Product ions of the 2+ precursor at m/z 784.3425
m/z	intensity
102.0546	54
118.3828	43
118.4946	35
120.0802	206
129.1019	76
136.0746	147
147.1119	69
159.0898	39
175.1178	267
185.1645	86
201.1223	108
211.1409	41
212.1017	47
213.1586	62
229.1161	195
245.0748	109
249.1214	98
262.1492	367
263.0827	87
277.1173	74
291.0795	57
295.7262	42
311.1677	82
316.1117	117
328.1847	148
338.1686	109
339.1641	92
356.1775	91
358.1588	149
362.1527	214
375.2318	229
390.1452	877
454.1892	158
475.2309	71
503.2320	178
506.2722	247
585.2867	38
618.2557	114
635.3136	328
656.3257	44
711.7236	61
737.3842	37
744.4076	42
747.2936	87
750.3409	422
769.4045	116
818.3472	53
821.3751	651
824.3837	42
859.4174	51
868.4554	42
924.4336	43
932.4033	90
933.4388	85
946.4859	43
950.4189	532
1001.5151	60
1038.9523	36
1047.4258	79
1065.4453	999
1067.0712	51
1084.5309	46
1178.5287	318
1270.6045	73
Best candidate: C[+39.9949]FVLDEADEMLSR
Confidence: moderate
Observed mass: 1566.670 Da
Fragment matches: {"1065.4453": "y9", "390.1452": "b3", "821.3751": "y7", "950.4189": "y8", "750.3409": "y6", "262.1492": "y2", "635.3136": "y5", "1178.5287": "y10", "175.1178": "y1", "506.2722": "y4", "375.2318": "y3", "362.1527": "a3", "120.0802": "immonium F", "229.1161": "int. LD", "503.2320": "b4", "358.1588": "int. LDE", "328.1847": "int. VLD", "316.1117": "int. DEA", "618.2557": "b5", "245.0748": "int. DE", "201.1223": "int. LS", "932.4033": "y8-H2O", "747.2936": "b6", "263.0827": "a2", "185.1645": "int. VL-CO", "1047.4258": "y9-H2O", "475.2309": "a4", "213.1586": "int. VL", "291.0795": "b2", "102.0546": "immonium E"}

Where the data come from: Sample origin: Marchantia polymorpha. Conditions of this sample: run type: fraction series; material: thallus with rhizoids; pooled conditions: Tak-1, Tak-2, Mpfer-1, Mpmri-1; extract: strong cation exchange fractionation; fraction: SCX fraction 7. Protease: trypsin. How were the spectra acquired? On Q Exactive Plus, using HCD.